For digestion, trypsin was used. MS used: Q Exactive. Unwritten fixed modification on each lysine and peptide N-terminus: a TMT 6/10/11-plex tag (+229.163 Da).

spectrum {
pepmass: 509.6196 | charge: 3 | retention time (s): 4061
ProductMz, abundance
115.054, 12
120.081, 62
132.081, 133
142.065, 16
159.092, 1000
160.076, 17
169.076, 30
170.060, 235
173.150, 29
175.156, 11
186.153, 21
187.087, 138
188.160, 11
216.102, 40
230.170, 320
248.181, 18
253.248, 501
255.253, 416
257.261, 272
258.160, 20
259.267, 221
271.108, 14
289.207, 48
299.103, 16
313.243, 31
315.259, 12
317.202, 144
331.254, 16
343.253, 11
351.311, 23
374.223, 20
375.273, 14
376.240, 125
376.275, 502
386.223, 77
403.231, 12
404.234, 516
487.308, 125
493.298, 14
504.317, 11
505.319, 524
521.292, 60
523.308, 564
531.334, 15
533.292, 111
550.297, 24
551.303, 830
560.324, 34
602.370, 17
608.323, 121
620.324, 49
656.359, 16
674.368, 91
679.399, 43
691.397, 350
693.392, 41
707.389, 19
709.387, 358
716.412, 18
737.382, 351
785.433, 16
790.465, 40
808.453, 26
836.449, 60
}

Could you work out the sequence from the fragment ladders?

The precursor m/z of 509.6196 at charge 3+ translates to a neutral mass of 1525.837 Da.

We read the y series from the C-terminus, starting from water plus a proton (19.018):
y1 376.275: +357.257 = K(+229.16)
y2 505.319: +129.044 = E
y3 691.397: +186.078 = W
y4 790.465: +99.068 = V
The last y ion falls 736.38 short of MH+, which corresponds to a gap (residues unknown)

b ladder (N-terminus first), start = proton (1.007):
b1 317.202: +316.195 = S with the terminal +229.16
b2 404.234: +87.032 = S
b3 551.303: +147.069 = F
b4 737.382: +186.079 = W
b5 836.449: +99.067 = V
Gap between the last b ion and the whole peptide (MH+, less water): 672.38 = a gap (residues unknown)

Answer: the peptide is SSFWVWEK, with calculated mass 1525.833 Da.

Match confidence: 0.99
Interpreted peaks:
159.092 imm. W
551.303 b3
523.308 a3
505.319 y2
404.234 b2
376.275 y1
709.387 a4
737.382 b4
691.397 y3
230.170 intact tag
317.202 b1
487.308 y2-H2O
376.240 a2
533.292 b3-H2O
674.368 y3-NH3
386.223 b2-H2O
120.081 imm. F
836.449 b5
289.207 a1
790.465 y4
808.453 a5